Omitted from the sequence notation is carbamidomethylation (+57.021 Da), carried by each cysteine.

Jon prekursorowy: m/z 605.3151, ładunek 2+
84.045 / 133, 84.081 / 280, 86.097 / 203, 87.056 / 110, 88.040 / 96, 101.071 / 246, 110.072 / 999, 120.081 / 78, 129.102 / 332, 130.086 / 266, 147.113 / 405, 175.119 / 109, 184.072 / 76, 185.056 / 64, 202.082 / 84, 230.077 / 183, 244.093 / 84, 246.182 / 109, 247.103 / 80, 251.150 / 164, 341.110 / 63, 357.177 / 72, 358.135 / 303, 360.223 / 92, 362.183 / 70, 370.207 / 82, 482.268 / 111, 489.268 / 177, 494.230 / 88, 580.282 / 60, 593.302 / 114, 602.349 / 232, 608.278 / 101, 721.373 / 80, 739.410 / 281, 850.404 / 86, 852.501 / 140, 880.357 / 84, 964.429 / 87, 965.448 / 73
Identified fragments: H immonium = 110.072; y1+ = 147.113; y1-H2O+ = 129.102; b3+ = 358.135; y6+ = 739.410; K-NH3 immonium = 84.081; y1-NH3+ = 130.086; Q immonium = 101.071; y5+ = 602.349; L/I immonium = 86.097; b2+ = 230.077; y4+ = 489.268; internal-LH = 251.150; y7+ = 852.501; E-H2O immonium = 84.045; y8-NH3++ = 482.268; a1+ = 87.056; y2+ = 246.182; b5+ = 608.278; D immonium = 88.040; y3+ = 360.223; b7+ = 850.404; internal-DQ = 244.093; a2+ = 202.082; y6++ = 370.207; internal-DQL = 357.177; b3-NH3+ = 341.110; a5+ = 580.282
Ranking:
1) NDQLHLENVK, 99%
Modifications: none; Theoretical neutral mass: 1208.6149 Da; Explained intensity: 85%; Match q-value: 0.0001; Source protein: FERM domain-containing protein (DPMN_055454, A0A9D4CQT9); Observed mass: 1208.616 Da; Stretches of unproven order: N1-D2

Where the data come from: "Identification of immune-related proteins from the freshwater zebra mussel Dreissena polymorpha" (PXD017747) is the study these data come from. Organism of origin: Dreissena polymorpha. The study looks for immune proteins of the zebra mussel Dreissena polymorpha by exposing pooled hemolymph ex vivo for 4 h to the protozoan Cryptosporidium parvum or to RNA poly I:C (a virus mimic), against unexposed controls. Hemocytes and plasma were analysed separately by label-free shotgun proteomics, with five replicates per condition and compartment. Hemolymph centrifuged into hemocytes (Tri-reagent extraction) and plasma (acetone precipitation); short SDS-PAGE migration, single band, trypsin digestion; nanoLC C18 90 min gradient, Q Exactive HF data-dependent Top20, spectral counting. Proteins were digested with trypsin. The mass spectrometer was Q Exactive HF.